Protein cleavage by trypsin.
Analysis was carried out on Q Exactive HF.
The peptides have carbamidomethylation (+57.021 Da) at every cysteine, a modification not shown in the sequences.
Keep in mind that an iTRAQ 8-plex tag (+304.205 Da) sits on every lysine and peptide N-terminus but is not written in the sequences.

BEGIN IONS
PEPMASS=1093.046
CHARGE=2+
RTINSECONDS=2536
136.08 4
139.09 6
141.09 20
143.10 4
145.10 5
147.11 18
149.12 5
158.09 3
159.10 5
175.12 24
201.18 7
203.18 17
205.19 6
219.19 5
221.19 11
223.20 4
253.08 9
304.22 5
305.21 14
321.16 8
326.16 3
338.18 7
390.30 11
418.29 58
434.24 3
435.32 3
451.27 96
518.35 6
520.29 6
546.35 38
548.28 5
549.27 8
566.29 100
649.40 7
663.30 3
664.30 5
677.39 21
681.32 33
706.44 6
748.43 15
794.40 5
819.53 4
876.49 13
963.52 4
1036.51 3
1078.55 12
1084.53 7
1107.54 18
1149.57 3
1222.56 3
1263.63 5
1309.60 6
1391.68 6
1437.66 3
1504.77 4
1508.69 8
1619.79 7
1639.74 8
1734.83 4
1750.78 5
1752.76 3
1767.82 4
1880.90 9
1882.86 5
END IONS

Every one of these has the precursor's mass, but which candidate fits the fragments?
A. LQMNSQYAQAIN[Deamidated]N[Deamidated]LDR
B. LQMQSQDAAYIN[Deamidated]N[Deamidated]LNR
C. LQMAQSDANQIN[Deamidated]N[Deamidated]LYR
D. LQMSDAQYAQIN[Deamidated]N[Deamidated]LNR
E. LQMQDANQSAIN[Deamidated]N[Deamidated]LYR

C
How many b and y ions does each candidate match? 7 for A, 7 for B, 27 for C, 9 for D and 16 for E.

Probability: 99%
Peak assignments: 136.08 [Y immonium]; 158.09 [y1-NH3]; 175.12 [y1]; 321.16 [y2-NH3]; 338.18 [y2]; 390.30 [a1]; 418.29 [b1]; 434.24 [y3-NH3]; 451.27 [y3]; 518.35 [a2]; 546.35 [b2]; 548.28 [y4-H2O]; 549.27 [y4-NH3]; 566.29 [y4]; 649.40 [a3]; 664.30 [y5-NH3]; 677.39 [b3]; 681.32 [y5]; 748.43 [b4]; 794.40 [y6]; 876.49 [b5]; 963.52 [b6]; 1036.51 [y8]; 1078.55 [b7]; 1084.53 [p-NH3 2+]; 1107.54 [y9]; 1149.57 [b8]; 1222.56 [y10]; 1263.63 [b9]; 1309.60 [y11]; 1391.68 [b10]; 1437.66 [y12]; 1504.77 [b11]; 1508.69 [y13]; 1619.79 [b12]; 1639.74 [y14]; 1734.83 [b13]; 1750.78 [y15-NH3]; 1767.82 [y15]